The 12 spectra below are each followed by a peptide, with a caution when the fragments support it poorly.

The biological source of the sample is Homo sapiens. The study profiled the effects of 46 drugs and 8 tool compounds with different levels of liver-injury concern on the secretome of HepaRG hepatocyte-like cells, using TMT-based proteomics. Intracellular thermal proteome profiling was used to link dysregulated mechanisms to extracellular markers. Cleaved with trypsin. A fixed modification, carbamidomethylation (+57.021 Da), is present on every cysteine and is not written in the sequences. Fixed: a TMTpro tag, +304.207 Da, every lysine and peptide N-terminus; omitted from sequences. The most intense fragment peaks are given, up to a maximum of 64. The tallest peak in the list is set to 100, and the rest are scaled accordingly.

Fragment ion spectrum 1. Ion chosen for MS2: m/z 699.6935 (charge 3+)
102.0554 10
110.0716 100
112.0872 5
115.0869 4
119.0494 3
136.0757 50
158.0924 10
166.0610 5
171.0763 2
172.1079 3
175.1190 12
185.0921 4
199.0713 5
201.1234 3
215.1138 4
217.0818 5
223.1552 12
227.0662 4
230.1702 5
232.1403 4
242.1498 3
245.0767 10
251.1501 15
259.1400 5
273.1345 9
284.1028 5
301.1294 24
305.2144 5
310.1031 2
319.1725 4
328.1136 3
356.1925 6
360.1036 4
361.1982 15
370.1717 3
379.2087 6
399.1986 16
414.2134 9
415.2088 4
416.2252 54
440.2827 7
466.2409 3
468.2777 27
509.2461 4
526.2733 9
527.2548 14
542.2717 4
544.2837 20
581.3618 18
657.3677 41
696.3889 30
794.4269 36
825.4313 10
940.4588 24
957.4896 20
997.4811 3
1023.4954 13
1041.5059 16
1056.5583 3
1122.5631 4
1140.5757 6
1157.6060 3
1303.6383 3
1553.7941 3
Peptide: YLDEDTVYHLQPSGR, near certain, 99%
Mods: only the fixed ones
Elemental formula: C87[13C]7H142N22[15N]2O30
Monoisotopic mass: 2096.0499 Da
Measured neutral mass: 2096.059 Da
Peak assignments: 110.0716 immonium H | 416.2252 y4 | 136.0757 immonium Y | 657.3677 y6 | 794.4269 y7 | 696.3889 b3 | 468.2777 b1 | 940.4588 b5 | 301.1294 internal-YH | 544.2837 y5 | 957.4896 y8 | 581.3618 b2 | 399.1986 y4-NH3 | 1041.5059 b6 | 251.1501 internal-HL | 527.2548 y5-NH3 | 1023.4954 b6-H2O | 175.1190 y1 | 223.1552 internal-HL-CO | 245.0767 internal-DE | 102.0554 immonium E | 825.4313 b4 | 158.0924 y1-NH3 | 273.1345 internal-YH-CO | 414.2134 internal-YHL | 526.2733 y5-H2O | 440.2827 a1 | 1140.5757 b7 | 379.2087 internal-HLQ | 305.2144 intact tag | 199.0713 internal-DT-H2O | 217.0818 internal-DT | 112.0872 immonium R-NH3 | 232.1403 y2 | 1122.5631 b7-H2O | 227.0662 internal-DE-H2O | 360.1036 internal-DED | 215.1138 y2-NH3 | 542.2717 internal-YHLQ | 319.1725 y3 | 185.0921 internal-PS | 1157.6060 y10 | 1303.6383 b8 | 242.1498 internal-LQ | 1056.5583 y9 | 1553.7941 b10 | 201.1234 internal-TV | 370.1717 internal-QPSG

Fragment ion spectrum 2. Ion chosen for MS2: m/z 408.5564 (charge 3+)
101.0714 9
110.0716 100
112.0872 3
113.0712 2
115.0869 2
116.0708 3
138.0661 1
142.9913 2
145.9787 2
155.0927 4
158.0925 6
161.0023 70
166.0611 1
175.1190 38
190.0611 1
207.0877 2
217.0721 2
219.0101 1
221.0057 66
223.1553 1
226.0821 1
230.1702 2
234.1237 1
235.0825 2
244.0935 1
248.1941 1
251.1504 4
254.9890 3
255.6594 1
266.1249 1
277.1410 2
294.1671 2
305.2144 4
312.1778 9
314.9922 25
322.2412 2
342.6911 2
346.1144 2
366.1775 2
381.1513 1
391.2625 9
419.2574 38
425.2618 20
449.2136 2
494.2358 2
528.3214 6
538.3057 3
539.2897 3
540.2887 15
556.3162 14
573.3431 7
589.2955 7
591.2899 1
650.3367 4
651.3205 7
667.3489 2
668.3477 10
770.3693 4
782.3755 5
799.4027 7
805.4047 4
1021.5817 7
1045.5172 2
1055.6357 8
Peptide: NHQDLHR, near certain, 99%
Mods: only the fixed ones
Elemental formula: C45[13C]7H83N17[15N]2O15
Monoisotopic mass: 1222.6492 Da
Measured neutral mass: 1222.647 Da
Peak assignments: 110.0716 immonium H | 419.2574 b1 | 175.1190 y1 | 425.2618 y3 | 540.2887 y4 | 556.3162 b2 | 668.3477 y5 | 312.1778 y2 | 101.0714 immonium Q | 391.2625 a1 | 799.4027 b4 | 651.3205 y5-NH3 | 528.3214 a2 | 158.0925 y1-NH3 | 782.3755 b4-NH3 | 650.3367 y5-H2O | 251.1504 internal-LH | 805.4047 y6 | 305.2144 intact tag | 112.0872 immonium R-NH3 | 539.2897 b2-NH3 | 538.3057 b2-H2O | 342.6911 b3²⁺ | 366.1775 internal-DLH | 494.2358 internal-HQDL | 667.3489 b3-NH3 | 294.1671 y2-H2O | 244.0935 internal-QD | 266.1249 internal-HQ | 223.1553 internal-LH-CO | 381.1513 internal-HQD

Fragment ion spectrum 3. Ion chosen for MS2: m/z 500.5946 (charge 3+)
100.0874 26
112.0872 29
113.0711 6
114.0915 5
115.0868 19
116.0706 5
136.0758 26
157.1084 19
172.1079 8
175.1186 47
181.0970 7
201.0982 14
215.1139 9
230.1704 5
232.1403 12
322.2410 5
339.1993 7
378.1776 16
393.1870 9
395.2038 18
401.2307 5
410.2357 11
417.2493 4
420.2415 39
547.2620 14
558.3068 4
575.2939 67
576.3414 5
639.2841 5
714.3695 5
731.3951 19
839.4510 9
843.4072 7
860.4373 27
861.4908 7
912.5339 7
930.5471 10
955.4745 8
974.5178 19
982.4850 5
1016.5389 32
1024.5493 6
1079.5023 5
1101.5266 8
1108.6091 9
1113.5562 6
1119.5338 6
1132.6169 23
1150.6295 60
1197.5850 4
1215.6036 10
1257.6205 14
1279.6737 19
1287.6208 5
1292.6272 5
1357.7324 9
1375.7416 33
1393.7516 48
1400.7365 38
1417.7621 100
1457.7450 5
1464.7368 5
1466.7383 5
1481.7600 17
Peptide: DRERPM(+15.99)YGR, near certain, 99%
Mods: oxidation on M6
Elemental formula: C56[13C]7H103N19[15N]2O19S
Monoisotopic mass: 1498.7635 Da
Measured neutral mass: 1498.762 Da
Peak assignments: 575.2939 y5-CH4SO | 175.1186 y1 | 420.2415 b1 | 1016.5389 y8-CH4SO | 112.0872 immonium R-NH3 | 860.4373 y7-CH4SO | 136.0758 immonium Y | 157.1084 y1-H2O | 731.3951 y6-CH4SO | 395.2038 y3 | 378.1776 y3-NH3 | 232.1403 y2 | 215.1139 y2-NH3 | 861.4908 b4 | 576.3414 b2

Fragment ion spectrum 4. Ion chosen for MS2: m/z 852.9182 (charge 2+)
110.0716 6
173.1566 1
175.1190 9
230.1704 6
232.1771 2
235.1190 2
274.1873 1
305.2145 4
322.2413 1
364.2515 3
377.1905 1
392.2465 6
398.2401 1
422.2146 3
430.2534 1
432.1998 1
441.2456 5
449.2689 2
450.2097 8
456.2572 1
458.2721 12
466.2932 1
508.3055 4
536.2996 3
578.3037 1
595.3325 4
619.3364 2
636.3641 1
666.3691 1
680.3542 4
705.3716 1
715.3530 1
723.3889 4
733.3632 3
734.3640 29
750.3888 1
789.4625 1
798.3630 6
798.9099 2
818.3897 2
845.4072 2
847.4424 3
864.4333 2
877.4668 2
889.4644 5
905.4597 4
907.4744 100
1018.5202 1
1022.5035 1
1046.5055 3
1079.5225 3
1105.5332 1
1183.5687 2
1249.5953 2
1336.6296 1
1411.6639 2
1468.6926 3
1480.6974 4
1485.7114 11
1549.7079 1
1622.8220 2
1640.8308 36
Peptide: SGSM(+15.99)DPSGAHPSVR, near certain, 99%
Mods: oxidation on M4
Elemental formula: C63[13C]7H114N20[15N]2O25S
Monoisotopic mass: 1703.8222 Da
Measured neutral mass: 1703.822 Da
Peak assignments: 907.4744 y9 | 734.3640 b5-CH4SO | 458.2721 y4 | 175.1190 y1 | 450.2097 internal-PSGAH | 392.2465 b1 | 798.3630 b5 | 110.0716 immonium H | 441.2456 y4-NH3 | 889.4644 y9-H2O | 305.2145 intact tag | 723.3889 y7 | 508.3055 a3 | 595.3325 y5 | 364.2515 a1 | 536.2996 b3 | 1046.5055 b9-CH4SO | 1249.5953 y13-CH4SO | 449.2689 b2 | 235.1190 internal-HP | 619.3364 b4-CH4SO | 1183.5687 b10-CH4SO | 666.3691 y6 | 1022.5035 y10 | 274.1873 y2 | 578.3037 y5-NH3 | 1105.5332 y11-CH4SO

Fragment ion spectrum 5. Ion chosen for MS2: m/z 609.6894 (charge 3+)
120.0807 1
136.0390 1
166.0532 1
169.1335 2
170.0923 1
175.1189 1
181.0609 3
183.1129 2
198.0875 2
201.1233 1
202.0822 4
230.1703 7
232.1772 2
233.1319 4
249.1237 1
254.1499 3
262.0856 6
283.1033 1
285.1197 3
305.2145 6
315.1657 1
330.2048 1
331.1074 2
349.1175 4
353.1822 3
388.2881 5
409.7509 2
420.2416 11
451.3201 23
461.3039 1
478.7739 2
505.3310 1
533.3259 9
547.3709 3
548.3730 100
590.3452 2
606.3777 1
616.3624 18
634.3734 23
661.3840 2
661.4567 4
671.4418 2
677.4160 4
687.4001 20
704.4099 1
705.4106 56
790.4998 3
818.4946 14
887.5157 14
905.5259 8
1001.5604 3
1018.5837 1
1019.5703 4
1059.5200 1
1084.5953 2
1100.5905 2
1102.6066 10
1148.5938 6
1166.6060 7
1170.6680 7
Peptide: DLTALSNM(+15.99)LPK, near certain, 99%
Mods: oxidation on M8
Elemental formula: C68[13C]14H141N15[15N]4O24S
Monoisotopic mass: 1826.0469 Da
Measured neutral mass: 1826.046 Da
Peak assignments: 548.3730 y2 | 705.4106 b4 | 451.3201 y1 | 634.3734 b3 | 687.4001 b4-H2O | 616.3624 b3-H2O | 818.4946 b5 | 887.5157 b6-H2O | 420.2416 b1 | 1102.6066 b8-CH4SO | 533.3259 b2 | 905.5259 b6 | 1166.6060 b8 | 1148.5938 b8-H2O | 305.2145 intact tag | 262.0856 internal-NM(+15.99) | 661.4567 y3 | 349.1175 internal-SNM(+15.99) | 1019.5703 b7 | 202.0822 internal-SN | 677.4160 a4 | 1001.5604 b7-H2O | 790.4998 a5 | 183.1129 internal-LS-H2O | 331.1074 internal-SNM(+15.99)-H2O | 201.1233 internal-LS | 704.4099 y10²⁺ | 505.3310 a2 | 606.3777 a3 | 315.1657 internal-LSN

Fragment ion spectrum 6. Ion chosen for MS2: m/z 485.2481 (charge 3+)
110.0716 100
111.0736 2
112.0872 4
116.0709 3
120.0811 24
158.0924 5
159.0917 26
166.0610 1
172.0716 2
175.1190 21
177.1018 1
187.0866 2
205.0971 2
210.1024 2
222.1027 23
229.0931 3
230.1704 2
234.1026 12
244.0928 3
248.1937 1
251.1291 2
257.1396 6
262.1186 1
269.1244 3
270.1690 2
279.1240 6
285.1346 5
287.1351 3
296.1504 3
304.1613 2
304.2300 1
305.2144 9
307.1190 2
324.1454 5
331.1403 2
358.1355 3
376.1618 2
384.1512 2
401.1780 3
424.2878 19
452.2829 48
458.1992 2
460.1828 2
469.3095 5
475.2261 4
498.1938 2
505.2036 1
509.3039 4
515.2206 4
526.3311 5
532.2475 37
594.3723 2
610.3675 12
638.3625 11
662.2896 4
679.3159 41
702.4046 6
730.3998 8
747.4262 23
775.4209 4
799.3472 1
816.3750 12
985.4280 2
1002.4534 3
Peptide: FWHFGGNER, near certain, 99%
Mods: only the fixed ones
Elemental formula: C62[13C]7H93N17[15N]2O16
Monoisotopic mass: 1452.7223 Da
Measured neutral mass: 1452.722 Da
Peak assignments: 110.0716 immonium H | 452.2829 b1 | 679.3159 y6 | 532.2475 y5 | 159.0917 immonium W | 120.0811 immonium F | 747.4262 a3 | 175.1190 y1 | 424.2878 a1 | 610.3675 a2 | 816.3750 y7 | 638.3625 b2 | 305.2144 intact tag | 257.1396 internal-HF-CO | 285.1346 internal-HF | 158.0924 y1-NH3 | 324.1454 internal-WH | 112.0872 immonium R-NH3 | 475.2261 y4 | 662.2896 y6-NH3 | 515.2206 y5-NH3 | 775.4209 b3 | 296.1504 internal-WH-CO | 401.1780 y3-NH3 | 1002.4534 y8 | 229.0931 internal-GGN | 358.1355 internal-GGNE | 287.1351 y2-NH3 | 244.0928 internal-NE | 111.0736 immonium H iso1 | 205.0971 internal-FG | 304.1613 y2 | 172.0716 internal-GN | 985.4280 y8-NH3 | 376.1618 internal-FGGN | 458.1992 y4-NH3 | 177.1018 internal-FG-CO | 799.3472 y7-NH3 | 262.1186 internal-FGG

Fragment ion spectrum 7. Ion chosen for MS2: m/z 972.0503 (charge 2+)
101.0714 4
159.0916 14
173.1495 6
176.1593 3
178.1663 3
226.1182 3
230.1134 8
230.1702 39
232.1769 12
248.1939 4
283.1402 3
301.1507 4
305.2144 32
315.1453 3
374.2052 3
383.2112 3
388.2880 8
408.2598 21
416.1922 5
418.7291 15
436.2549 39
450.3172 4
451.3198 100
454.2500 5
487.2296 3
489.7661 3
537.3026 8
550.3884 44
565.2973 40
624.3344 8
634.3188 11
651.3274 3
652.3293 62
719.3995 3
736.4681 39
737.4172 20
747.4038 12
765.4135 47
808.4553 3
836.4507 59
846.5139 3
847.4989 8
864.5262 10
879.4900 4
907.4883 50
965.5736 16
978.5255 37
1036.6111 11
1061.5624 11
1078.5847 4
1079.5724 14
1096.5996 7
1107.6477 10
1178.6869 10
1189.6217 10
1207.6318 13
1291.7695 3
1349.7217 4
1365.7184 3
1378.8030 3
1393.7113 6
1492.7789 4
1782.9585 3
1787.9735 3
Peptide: MESIAAATQWVK, near certain, 99%
Mods: only the fixed ones
Elemental formula: C75[13C]14H145N17[15N]4O24S
Monoisotopic mass: 1942.0843 Da
Measured neutral mass: 1942.086 Da
Peak assignments: 451.3198 y1 | 652.3293 b3 | 836.4507 b5 | 907.4883 b6 | 765.4135 b4 | 550.3884 y2 | 565.2973 b2 | 436.2549 b1 | 736.4681 y3 | 978.5255 b7 | 305.2144 intact tag | 408.2598 a1 | 737.4172 a4 | 965.5736 y5 | 1079.5724 b8 | 159.0916 immonium W | 1207.6318 b9 | 747.4038 b4-H2O | 1036.6111 y6 | 1061.5624 b8-H2O | 634.3188 b3-H2O | 1178.6869 y8 | 1107.6477 y7 | 864.5262 y4 | 1189.6217 b9-H2O | 847.4989 y4-NH3 | 230.1134 internal-TQ | 537.3026 a2 | 624.3344 a3 | 1393.7113 b10 | 416.1922 internal-TQW | 1492.7789 b11 | 301.1507 internal-ATQ | 101.0714 immonium Q | 879.4900 a6 | 283.1402 internal-ATQ-H2O | 808.4553 a5 | 846.5139 y4-H2O | 487.2296 internal-ATQW | 1378.8030 y10 | 1291.7695 y9 | 1365.7184 a10 | 315.1453 internal-QW

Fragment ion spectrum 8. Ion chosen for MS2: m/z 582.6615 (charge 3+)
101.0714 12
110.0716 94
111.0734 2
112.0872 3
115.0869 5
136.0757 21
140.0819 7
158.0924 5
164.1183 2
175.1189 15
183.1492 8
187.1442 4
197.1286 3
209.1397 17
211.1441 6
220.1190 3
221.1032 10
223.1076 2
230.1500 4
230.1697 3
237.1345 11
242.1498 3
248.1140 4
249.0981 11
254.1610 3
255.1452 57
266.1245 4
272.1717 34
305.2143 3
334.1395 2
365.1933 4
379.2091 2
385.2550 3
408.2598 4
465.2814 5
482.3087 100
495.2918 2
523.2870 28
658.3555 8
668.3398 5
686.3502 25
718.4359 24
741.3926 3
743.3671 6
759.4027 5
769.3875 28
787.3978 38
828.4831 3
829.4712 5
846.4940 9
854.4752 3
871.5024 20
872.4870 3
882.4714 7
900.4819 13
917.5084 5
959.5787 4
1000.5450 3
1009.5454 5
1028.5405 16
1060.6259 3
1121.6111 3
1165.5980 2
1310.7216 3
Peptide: MSYTLQHVPIPR, near certain, 99%
Mods: only the fixed ones
Elemental formula: C73[13C]7H129N19[15N]2O20S
Monoisotopic mass: 1744.9619 Da
Measured neutral mass: 1744.963 Da
Peak assignments: 482.3087 y4 | 110.0716 immonium H | 255.1452 y2-NH3 | 787.3978 b4 | 272.1717 y2 | 769.3875 b4-H2O | 523.2870 b2 | 686.3502 b3 | 718.4359 y6 | 136.0757 immonium Y | 209.1397 internal-HV-CO | 1028.5405 b6 | 175.1189 y1 | 900.4819 b5 | 101.0714 immonium Q | 237.1345 internal-HV | 846.4940 y7 | 658.3555 a3 | 183.1492 internal-PI-CO | 882.4714 b5-H2O | 211.1441 internal-PI | 158.0924 y1-NH3 | 759.4027 a4 | 668.3398 b3-H2O | 829.4712 y7-NH3 | 465.2814 y4-NH3 | 408.2598 a1 | 266.1245 internal-QH | 959.5787 y8 | 365.1933 internal-QHV | 305.2143 intact tag | 872.4870 a5 | 112.0872 immonium R-NH3 | 197.1286 internal-VP | 385.2550 y3 | 1310.7216 y11 | 1000.5450 a6 | 242.1498 internal-LQ | 1060.6259 y9 | 254.1610 y2-H2O | 379.2091 internal-LQH | 111.0734 immonium H iso1 | 1165.5980 b7 | 495.2918 a2

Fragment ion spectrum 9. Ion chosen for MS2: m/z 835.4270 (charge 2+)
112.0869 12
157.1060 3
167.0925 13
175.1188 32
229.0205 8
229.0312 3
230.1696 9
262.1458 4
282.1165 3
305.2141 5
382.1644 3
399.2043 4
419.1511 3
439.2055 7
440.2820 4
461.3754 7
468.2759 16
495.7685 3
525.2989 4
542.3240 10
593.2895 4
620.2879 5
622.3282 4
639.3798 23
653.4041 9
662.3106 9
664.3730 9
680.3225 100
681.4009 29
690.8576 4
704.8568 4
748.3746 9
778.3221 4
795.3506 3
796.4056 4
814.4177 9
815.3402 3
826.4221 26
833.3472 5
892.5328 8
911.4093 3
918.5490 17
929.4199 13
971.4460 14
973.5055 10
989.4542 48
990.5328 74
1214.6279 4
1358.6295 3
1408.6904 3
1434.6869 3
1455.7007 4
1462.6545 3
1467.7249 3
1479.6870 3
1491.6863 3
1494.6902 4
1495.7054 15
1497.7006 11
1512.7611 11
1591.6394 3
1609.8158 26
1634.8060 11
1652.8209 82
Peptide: unidentified
Measured neutral mass: 1668.839 Da

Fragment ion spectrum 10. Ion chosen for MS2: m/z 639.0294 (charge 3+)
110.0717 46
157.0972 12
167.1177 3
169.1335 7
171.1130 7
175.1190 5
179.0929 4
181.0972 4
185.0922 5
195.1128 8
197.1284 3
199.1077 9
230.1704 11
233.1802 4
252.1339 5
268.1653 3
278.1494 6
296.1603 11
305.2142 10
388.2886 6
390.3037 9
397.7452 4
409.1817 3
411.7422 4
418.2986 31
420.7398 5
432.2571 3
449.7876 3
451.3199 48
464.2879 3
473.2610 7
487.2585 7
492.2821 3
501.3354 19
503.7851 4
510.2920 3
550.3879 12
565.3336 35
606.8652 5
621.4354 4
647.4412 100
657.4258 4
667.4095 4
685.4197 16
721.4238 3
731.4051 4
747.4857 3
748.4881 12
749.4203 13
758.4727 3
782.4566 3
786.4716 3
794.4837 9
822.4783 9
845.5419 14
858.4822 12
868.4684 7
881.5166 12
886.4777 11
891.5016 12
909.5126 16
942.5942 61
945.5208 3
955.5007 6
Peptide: M(+15.99)LRM(+15.99)SPDTVPK, long shot, 35%; M(+15.99)LRM(+15.99)SPDTPVK, long shot, 5%
The peaks leave doubt about the order of one residue pair.
Measured neutral mass: 1914.066 Da
Peak assignments (top candidate): 647.4412 y3 | 451.3199 y1 | 565.3336 b2 | 501.3354 b2-CH4SO | 891.5016 b5-CH4SO | 748.4881 y4 | 305.2142 intact tag | 868.4684 b4 | 955.5007 b5 | 432.2571 y5²⁺

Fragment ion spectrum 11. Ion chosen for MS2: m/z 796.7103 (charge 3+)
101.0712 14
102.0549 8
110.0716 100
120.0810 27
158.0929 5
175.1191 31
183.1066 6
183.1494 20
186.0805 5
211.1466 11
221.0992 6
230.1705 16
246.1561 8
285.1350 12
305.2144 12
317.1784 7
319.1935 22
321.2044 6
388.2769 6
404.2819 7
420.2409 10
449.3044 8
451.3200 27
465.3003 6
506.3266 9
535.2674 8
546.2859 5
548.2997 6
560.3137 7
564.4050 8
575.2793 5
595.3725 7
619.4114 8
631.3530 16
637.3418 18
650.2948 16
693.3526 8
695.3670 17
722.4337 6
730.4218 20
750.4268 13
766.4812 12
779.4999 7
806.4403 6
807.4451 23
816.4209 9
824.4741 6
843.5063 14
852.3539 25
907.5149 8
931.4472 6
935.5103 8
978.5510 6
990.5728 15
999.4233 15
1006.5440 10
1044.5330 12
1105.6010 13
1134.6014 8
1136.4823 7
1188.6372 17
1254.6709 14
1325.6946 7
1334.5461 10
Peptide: unidentified
Measured neutral mass: 2387.109 Da

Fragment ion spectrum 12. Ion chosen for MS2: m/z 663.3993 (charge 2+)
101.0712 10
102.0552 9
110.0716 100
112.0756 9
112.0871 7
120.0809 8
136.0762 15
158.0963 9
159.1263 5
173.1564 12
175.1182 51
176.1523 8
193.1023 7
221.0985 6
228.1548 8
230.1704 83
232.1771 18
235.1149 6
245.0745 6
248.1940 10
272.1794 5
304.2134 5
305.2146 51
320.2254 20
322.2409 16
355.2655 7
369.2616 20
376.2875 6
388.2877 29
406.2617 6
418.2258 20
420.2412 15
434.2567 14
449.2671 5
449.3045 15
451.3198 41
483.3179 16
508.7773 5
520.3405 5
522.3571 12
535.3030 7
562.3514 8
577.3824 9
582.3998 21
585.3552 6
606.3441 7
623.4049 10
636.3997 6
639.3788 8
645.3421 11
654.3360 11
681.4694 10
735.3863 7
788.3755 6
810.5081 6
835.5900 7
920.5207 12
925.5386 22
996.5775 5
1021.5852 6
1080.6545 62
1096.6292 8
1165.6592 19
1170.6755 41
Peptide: unidentified
Measured neutral mass: 1324.784 Da